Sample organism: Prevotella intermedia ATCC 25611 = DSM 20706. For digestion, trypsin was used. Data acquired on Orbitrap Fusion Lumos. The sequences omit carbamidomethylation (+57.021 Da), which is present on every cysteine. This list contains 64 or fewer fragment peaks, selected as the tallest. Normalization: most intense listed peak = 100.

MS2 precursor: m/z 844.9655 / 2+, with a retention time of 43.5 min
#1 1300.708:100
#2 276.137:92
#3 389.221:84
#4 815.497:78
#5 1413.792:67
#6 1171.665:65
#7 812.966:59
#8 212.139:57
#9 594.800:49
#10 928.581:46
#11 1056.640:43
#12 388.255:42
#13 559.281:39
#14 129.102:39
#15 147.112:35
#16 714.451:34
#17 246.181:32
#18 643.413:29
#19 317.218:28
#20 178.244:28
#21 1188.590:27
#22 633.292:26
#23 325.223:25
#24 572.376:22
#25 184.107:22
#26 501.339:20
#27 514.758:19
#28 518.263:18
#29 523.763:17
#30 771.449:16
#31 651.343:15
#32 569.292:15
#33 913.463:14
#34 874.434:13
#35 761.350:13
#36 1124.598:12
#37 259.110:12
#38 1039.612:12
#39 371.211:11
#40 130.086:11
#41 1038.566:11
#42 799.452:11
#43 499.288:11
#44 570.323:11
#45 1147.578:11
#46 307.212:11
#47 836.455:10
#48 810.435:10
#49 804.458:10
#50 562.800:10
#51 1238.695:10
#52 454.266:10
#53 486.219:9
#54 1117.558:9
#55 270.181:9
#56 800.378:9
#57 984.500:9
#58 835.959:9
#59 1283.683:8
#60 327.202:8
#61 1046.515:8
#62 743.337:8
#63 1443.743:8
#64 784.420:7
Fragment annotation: 147.112 y1 | 246.181 y2 | 317.218 y3 | 388.255 y4 | 501.339 y5 | 572.376 y6 | 643.413 y7 | 714.451 y8 | 815.497 y9 | 928.581 y10 | 1056.640 y11 | 1171.665 y12 | 1300.708 y13 | 1413.792 y14 | 771.449 y15²⁺ | 276.137 b2 | 389.221 b3 | 518.263 b4 | 633.292 b5 | 761.350 b6 | 874.434 b7 | 1046.515 b9 | 523.763 b9²⁺ | 1117.558 b10 | 559.281 b10²⁺ | 1188.590 b11 | 594.800 b11²⁺ | 651.343 b12²⁺ | 1443.743 b14 | 129.102 y1-H2O | 130.086 y1-NH3 | 1039.612 y11-NH3 | 212.139 b2-CH4SO | 259.110 b2-NH3 | 325.223 b3-CH4SO | 371.211 b3-H2O | 454.266 b4-CH4SO | 569.292 b5-CH4SO | 743.337 b6-H2O | 810.435 b7-CH4SO | 514.758 b9-H2O²⁺ | 1124.598 b11-CH4SO | 812.966 prec-CH4SO²⁺ | 835.959 prec-H2O²⁺ | 836.455 prec-NH3²⁺ | 327.202 int. AAAL | 486.219 int. IEDQ
Matches:
- M[+15.9949]KIEDQITAAALAAVK: 99%
Mods: oxidation on M1 | Calculated mass: 1687.9179 Da | Intensity explained: 87% | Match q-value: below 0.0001 | Protein: Arginine--tRNA ligase (argS, A0A2G8I9R8) | Organism: Prevotella intermedia | Neutral mass: 1687.916 Da | Order not fixed by the main ion series: none